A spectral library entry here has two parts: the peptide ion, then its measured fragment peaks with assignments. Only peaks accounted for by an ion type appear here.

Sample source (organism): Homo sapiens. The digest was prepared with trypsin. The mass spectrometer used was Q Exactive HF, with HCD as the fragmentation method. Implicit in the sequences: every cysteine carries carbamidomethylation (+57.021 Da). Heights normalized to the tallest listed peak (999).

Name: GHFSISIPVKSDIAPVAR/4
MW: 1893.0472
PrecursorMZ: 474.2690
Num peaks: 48
120.081 340 Imm-F
143.118 58 internal VA-CO
158.092 20 y_1-NH3
167.093 58 a_2
169.134 273 internal PV-CO
171.113 59 internal VA
173.129 26 internal SI-CO
175.119 201 y_1
195.088 323 b_2
197.128 132 internal PV
201.123 23 internal SI
221.642 287 y_4 2+
228.171 28 internal VK
229.130 55 y_2-NH3
246.156 129 y_2
268.165 29 internal APV
316.150 18 internal SDI
324.145 33 b_3-H2O
325.223 53 internal PVK
328.199 18 y_3-NH3
331.162 40 internal KSD
342.156 188 b_3
345.224 210 y_3
411.176 71 b_4-H2O
424.266 21 y_4-H2O
425.250 73 y_4-NH3
429.188 95 b_4
442.277 999 y_4
478.780 102 y_9 2+
513.315 116 y_5
514.278 19 a_5
524.262 101 b_5-H2O
527.282 122 internal PVKSD
542.271 55 b_5
576.840 91 y_11 2+
601.308 28 a_6
611.292 259 b_6-H2O
626.403 93 y_6
629.304 140 b_6
634.834 71 b_12 2+
640.366 139 internal PVKSDI
714.394 22 a_7
724.377 111 b_7-H2O
741.424 67 y_7
742.392 78 b_7
828.457 236 y_8
938.511 28 b_9
956.550 121 y_9
Confidence: 99%

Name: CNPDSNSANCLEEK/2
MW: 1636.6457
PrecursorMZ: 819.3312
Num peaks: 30
129.102 122 y_1-H2O
130.086 141 y_1-NH3
133.042 259 a_1
147.111 90 y_1
185.092 100 internal PD-CO
213.086 240 internal PD
247.086 69 a_2
258.053 301 b_2-NH3
258.143 115 y_2-H2O
275.080 681 b_2
276.154 161 y_2
300.117 116 internal PDS
372.133 61 b_3
387.183 139 y_3-H2O
405.199 88 y_3
414.159 104 internal NPDS
470.127 70 b_4-NH3
518.279 98 y_4
673.282 81 y_12-H2O 2+
678.302 182 y_5
682.291 389 y_12 2+
792.350 247 y_6
863.388 179 y_7
950.420 390 y_8
1064.459 199 y_9
1151.498 391 y_10
1266.519 250 y_11
1345.575 80 y_12-H2O
1346.543 75 y_12-NH3
1363.574 999 y_12
Confidence: 99%

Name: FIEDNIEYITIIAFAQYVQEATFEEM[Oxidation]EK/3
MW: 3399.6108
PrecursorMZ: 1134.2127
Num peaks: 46
120.081 999 Imm-F
129.102 405 y_1-H2O
136.076 273 Imm-Y
147.113 72 y_1
233.166 365 a_2
258.145 56 y_2-H2O
261.159 200 b_2
347.170 95 internal FAQ
363.167 73 internal AQY
390.204 65 b_3
391.201 81 internal QYV
423.193 178 y_3
472.206 61 internal IEDN
488.233 76 y_4-CH4SO
552.236 191 y_4
602.242 62 b_5-NH3
617.276 103 y_5-CH4SO
619.264 67 b_5
681.274 268 y_5
704.359 58 a_6
715.327 89 b_6-NH3
732.356 147 b_6
828.342 191 y_6
861.399 80 b_7
865.394 160 y_7-CH4SO
929.389 242 y_7
936.436 127 y_8-CH4SO
960.426 66 y_16-NH3 2+
1000.427 273 y_8
1024.458 147 b_8
1073.514 63 y_18-NH3 2+
1111.464 66 y_9-H2O
1129.484 136 y_9
1137.560 77 b_9
1193.540 92 y_10-CH4SO
1220.580 228 b_10-H2O
1238.607 91 b_10
1240.517 161 y_10-NH3
1257.517 192 y_10
1292.607 141 y_11-CH4SO
1333.668 115 b_11-H2O
1351.700 82 b_11
1356.597 223 y_11
1455.659 89 y_12-CH4SO
1519.665 165 y_12
1718.762 60 y_14
Confidence: 99%

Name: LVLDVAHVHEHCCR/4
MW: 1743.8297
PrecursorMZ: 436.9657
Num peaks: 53
175.119 61 y_1
181.109 57 internal AH-CO
185.165 999 a_2
187.108 158 internal DV-CO
201.124 137 internal LD-CO
209.104 200 internal AH
209.139 132 internal HV-CO
213.160 202 b_2
215.102 61 internal DV
229.118 199 internal LD
237.135 186 internal HV
249.099 21 internal HE-H2O
267.109 39 internal HE
286.142 11 internal DVA
298.096 17 internal HC
308.172 262 internal VAH
316.623 53 y_4 2+
318.124 17 y_2-NH3
328.186 86 internal VLD
335.149 52 y_2
366.178 22 internal VHE
372.140 27 y_5-H2O 2+
378.828 91 y_8 3+
381.143 17 y_5 2+
402.507 42 y_9 3+
407.241 40 internal VAHV
423.198 186 internal DVAH
449.673 104 y_6 2+
473.872 46 y_11 3+
478.152 12 y_3-NH3
495.181 171 y_3
499.208 138 y_7 2+
503.239 23 internal HVHE
511.566 34 y_12 3+
558.733 19 y_8-H2O 2+
567.737 230 y_8 2+
603.256 219 y_9 2+
615.216 26 y_4-NH3
632.239 290 y_4
644.279 13 y_10-NH3 2+
652.790 177 y_10 2+
701.303 19 y_11-H2O 2+
701.789 51 y_11-NH3 2+
710.304 330 y_11 2+
743.272 14 y_5-H2O
744.256 13 y_5-NH3
761.280 244 y_5
766.850 80 y_12 2+
881.320 38 y_6-NH3
898.340 666 y_6
980.382 16 y_7-NH3
997.408 276 y_7
1134.463 52 y_8
Confidence: 99%

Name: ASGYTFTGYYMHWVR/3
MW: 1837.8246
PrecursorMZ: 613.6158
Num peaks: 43
120.081 242 Imm-F
131.082 207 a_2
136.076 999 Imm-Y
141.066 97 b_2-H2O
159.077 218 b_2
159.092 55 Imm-W
175.119 199 y_1
193.097 350 internal GY-CO
198.088 220 b_3-H2O
216.098 58 b_3
221.093 121 internal GY
221.129 460 internal TF-CO
231.113 59 internal TF-H2O
237.124 58 internal YT-CO
247.107 30 internal YT-H2O
249.123 226 internal TF
265.118 48 internal YT
274.187 115 y_2
290.114 44 internal SGY-H2O
299.167 46 y_4 2+
304.131 104 internal GYT-H2O
308.125 54 internal SGY
322.140 170 internal GYT
364.686 30 y_5 2+
384.156 32 internal GYY
446.218 65 y_6 2+
460.266 264 y_3
527.752 75 y_7 2+
556.262 133 y_8 2+
580.299 35 y_4-NH3
597.326 361 y_4
606.786 170 y_9 2+
680.323 107 y_10 2+
721.835 55 y_11-H2O 2+
728.369 323 y_5
730.841 88 y_11 2+
875.401 36 y_14-H2O 2+
891.429 454 y_6
1054.498 144 y_7
1111.513 516 y_8
1212.563 462 y_9
1359.635 119 y_10
1460.675 46 y_11
Confidence: 99%